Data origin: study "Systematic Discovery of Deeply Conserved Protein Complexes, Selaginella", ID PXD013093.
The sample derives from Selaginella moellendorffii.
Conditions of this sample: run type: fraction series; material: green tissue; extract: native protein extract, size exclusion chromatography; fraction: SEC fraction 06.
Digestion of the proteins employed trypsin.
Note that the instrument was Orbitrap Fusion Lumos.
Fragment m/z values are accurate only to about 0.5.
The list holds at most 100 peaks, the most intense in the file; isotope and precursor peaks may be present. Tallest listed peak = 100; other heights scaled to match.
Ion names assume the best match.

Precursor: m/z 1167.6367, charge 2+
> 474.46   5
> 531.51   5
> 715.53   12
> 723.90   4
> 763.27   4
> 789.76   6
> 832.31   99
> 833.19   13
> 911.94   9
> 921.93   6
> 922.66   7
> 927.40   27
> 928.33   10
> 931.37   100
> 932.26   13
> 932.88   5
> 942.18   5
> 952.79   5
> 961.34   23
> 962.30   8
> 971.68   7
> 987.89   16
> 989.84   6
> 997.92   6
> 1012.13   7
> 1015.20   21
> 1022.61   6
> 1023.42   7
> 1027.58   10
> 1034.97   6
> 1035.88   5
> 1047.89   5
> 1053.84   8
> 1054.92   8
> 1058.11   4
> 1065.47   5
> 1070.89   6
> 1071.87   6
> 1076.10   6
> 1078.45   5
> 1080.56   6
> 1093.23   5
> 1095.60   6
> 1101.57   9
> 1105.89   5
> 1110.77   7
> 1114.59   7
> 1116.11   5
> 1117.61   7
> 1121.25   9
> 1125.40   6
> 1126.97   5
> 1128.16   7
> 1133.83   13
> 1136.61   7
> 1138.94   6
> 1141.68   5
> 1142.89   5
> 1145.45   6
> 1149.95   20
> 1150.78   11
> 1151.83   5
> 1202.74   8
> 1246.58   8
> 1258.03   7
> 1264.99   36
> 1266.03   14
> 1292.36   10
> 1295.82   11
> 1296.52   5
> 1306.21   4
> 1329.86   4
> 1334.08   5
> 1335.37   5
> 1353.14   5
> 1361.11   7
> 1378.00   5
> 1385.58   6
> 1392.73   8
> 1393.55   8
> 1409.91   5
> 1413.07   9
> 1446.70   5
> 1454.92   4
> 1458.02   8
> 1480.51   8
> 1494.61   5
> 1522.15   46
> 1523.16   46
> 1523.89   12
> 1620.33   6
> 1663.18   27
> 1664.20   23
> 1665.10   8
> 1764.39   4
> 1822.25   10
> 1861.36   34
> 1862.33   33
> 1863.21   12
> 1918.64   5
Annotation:
| m/z | ion |
|---|---|
| 931.37 | y18++ |
| 832.31 | y16++ |
| 1264.99 | y12 |
| 1861.36 | y18 |
| 1862.33 | y18 M+1 |
| 1663.18 | y16 |
| 1664.20 | y16 M+1 |
| 1149.95 | b11-H2O or y11-H2O |
| 987.89 | y19++ |
| 1266.03 | y12 M+1 |
| 715.53 | y6 |
| 1070.89 | b10 |
| 474.46 | b4 |
| 531.51 | y4 |
Best candidate: VNFIPTPPGFPNPAGIALLDQR - 90%
Mods: none
Chemical formula: C109H168N28O29
Monoisotopic mass: 2333.2532 Da
Precursor mass error: +2.4 ppm
Explained intensity: 38%
Bonds covered: 6 of 21
Precursor neutral mass: 2333.259 Da
Order not shown by the fragments: V1-F3, P5-T6, P7-F10, P11-I16, A17-L18, L19-R22